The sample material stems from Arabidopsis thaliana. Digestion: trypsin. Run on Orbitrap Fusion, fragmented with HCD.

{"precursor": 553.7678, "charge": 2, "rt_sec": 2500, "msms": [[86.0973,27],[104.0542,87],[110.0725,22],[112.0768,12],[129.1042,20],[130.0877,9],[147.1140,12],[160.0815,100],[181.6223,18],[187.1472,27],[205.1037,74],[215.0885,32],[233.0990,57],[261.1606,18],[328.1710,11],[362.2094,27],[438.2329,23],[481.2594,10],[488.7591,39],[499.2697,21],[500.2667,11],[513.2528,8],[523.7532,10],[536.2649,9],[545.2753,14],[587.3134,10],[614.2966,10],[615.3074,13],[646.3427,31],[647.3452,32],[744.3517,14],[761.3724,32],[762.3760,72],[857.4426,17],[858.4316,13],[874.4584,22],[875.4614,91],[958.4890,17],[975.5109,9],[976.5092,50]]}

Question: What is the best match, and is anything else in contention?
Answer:
1. MTLDFHTNK (prob. 99%)

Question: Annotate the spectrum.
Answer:
86.10,immonium L/I
104.05,immonium M
110.07,immonium H
129.10,y1-18
130.09,y1-17
147.11,y1
205.10,a2
215.09,b2-18
233.10,b2
261.16,y2
328.17,b3-18
362.21,y3
481.26,y4-18
499.27,y4
513.25,int(LDFH)
646.34,y5
744.35,y6-17
761.37,y6
874.46,y7
958.49,y8-17
975.51,y8